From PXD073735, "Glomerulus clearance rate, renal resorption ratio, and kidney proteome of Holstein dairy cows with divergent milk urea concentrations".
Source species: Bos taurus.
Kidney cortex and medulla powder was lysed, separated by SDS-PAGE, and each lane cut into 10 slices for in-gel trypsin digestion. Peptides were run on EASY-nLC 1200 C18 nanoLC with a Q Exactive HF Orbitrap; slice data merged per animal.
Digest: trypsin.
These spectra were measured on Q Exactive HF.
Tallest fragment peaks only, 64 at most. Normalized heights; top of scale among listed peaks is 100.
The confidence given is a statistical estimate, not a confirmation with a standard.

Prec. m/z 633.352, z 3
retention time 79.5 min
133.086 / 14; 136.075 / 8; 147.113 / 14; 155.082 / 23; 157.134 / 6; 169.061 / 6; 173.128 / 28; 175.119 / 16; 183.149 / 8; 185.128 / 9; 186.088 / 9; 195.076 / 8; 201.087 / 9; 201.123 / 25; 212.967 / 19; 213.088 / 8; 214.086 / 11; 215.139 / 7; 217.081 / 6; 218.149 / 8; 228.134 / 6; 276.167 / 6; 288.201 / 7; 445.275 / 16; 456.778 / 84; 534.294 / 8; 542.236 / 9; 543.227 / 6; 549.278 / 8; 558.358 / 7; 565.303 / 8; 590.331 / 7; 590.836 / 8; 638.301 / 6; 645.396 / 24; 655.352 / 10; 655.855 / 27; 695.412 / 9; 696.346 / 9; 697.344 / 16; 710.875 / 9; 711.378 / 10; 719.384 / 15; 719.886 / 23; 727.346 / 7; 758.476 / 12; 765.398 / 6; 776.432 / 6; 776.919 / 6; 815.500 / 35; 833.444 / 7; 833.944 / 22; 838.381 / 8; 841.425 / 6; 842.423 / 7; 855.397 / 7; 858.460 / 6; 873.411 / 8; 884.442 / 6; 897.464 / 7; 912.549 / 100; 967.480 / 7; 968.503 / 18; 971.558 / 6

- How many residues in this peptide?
  Length: 19 residues.

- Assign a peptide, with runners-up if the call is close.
  SIMNGGLAEIPGLSINLAK
Chance of being right: 99%
Other possibilities: -

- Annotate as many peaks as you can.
  147.113 (y1+), 155.082 (PG internal), 157.134 (LA-CO internal), 173.128 (a2+), 185.128 (LA internal), 201.087 (AE internal), 201.123 (b2+), 218.149 (y2+), 228.134 (IN internal), 445.275 (y4+), 456.778 (y9++), 542.236 (b6-H2O+), 543.227 (b6-NH3+), 558.358 (y5+), 645.396 (y6+), 727.346 (b8-NH3+), 758.476 (y7+), 815.500 (y8+), 855.397 (b9-H2O+), 873.411 (b9+), 912.549 (y9+)